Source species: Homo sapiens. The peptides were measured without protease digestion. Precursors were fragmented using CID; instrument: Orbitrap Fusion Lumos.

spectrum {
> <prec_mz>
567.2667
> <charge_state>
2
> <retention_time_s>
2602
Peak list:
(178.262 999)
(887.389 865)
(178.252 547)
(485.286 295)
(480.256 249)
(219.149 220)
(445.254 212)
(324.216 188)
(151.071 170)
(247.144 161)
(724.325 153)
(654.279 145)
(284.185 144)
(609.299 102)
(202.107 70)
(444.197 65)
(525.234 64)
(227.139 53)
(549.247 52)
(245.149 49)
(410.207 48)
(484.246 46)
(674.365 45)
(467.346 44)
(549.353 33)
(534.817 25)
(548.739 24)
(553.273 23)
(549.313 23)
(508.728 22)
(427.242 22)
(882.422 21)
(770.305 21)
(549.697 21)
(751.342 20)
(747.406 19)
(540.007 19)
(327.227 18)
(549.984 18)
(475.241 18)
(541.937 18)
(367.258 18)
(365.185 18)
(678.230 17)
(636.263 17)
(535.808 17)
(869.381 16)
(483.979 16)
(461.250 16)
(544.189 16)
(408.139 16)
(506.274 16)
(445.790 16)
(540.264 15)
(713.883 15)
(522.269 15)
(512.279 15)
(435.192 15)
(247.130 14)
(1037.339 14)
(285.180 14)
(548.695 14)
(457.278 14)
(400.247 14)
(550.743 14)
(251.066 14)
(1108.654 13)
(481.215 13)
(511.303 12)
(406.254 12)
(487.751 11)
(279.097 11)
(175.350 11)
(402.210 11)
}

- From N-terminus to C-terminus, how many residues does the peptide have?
  10 residues long.

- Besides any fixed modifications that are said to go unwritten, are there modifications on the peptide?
  The answer is no.

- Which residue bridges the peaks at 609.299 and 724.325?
  The spacing comes out at 115.026. That corresponds to aspartate (D), residue mass 115.027.

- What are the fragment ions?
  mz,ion
480.26,y(5)
609.30,y(6)
724.33,y(7)
887.39,y(8)
444.20,y(8)^2+
247.14,b(2)
410.21,b(3)
525.23,b(4)
654.28,b(5)
508.73,b(9)^2+
869.38,y(8)-H2O
435.19,y(8)-H2O^2+
636.26,b(5)-H2O
219.15,a(2)
408.14,internal YDE

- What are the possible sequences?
  FVYDEPGHAV
Certainty: 99%